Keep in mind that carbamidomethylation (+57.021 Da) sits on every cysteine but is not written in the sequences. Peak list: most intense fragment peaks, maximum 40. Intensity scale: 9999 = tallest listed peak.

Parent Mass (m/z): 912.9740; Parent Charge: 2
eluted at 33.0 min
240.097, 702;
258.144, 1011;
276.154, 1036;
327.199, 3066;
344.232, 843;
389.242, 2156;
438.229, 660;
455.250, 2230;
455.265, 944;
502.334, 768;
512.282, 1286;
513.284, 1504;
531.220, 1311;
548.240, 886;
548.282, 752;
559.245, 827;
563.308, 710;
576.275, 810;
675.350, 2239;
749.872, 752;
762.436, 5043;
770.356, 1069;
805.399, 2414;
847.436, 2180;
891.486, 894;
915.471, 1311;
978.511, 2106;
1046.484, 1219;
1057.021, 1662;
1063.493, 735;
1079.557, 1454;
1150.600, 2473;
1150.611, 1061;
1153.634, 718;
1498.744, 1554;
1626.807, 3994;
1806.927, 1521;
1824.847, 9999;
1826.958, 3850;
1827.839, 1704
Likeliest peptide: VVQQGYATSEPYLIEK
How sure: 0.99
Precursor mass error: +1.6 ppm
Matched intensity: 52%
Bonds covered: 11 of 15
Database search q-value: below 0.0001
Protein: ABC transporter substrate-binding protein (CCNA_02716, A0A0H3CCW7)
Organism: Caulobacter vibrioides
Marked peaks: 762.436 -> y6; 1626.807 -> y14; 327.199 -> b3; 1150.600 -> y10; 805.399 -> y14-NH3 2+; 675.350 -> b6; 847.436 -> b8; 389.242 -> y3; 978.511 -> y8; 1498.744 -> y13; 1079.557 -> y9; 512.282 -> b5; 1046.484 -> b10-NH3; 276.154 -> y2; 258.144 -> y2-H2O; 455.265 -> b4; 891.486 -> y7; 749.872 -> y13 2+; 1063.493 -> b10; 438.229 -> b4-NH3

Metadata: Source species: Caulobacter vibrioides NA1000. The sample: strain: NA1000; material: whole cells. enzyme=trypsin. For these measurements the instrument was timsTOF Pro.